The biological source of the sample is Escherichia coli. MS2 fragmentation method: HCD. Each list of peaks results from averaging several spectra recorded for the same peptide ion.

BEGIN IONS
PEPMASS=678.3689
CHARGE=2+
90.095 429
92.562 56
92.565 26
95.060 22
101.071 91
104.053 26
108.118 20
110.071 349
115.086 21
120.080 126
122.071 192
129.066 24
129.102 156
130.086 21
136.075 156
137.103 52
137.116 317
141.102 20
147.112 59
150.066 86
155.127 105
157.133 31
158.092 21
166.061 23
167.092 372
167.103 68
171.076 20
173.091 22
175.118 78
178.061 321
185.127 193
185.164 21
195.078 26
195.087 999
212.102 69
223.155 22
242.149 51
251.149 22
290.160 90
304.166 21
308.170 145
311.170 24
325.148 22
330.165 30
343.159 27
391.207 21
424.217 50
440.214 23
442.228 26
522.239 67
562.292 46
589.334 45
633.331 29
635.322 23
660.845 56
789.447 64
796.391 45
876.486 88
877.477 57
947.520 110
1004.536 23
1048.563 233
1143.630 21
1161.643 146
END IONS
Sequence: GHLTASTVIQYR(+10) 0.99
Mods: a heavy SILAC label on R12
Matched intensity: 53%
Protein's organism: Escherichia coli
Residues whose order the peaks leave open: G1-H2, T7-V8, I9-Y11
Fragment matches: 101.071 [imm. Q] | 110.071 [imm. H] | 136.075 [imm. Y] | 167.092 [a2] | 173.091 [int(TA)] | 185.127 [y1] | 195.087 [b2] | 223.155 [int(HL-CO)] | 242.149 [int(IQ)] | 251.149 [int(HL)] | 290.160 [b3-H2O] | 308.170 [b3] | 391.207 [b4-H2O] | 589.334 [y4] | 789.447 [y6] | 876.486 [y7] | 877.477 [y7 13C] | 947.520 [y8] | 1048.563 [y9] | 1143.630 [y10-H2O] | 1161.643 [y10]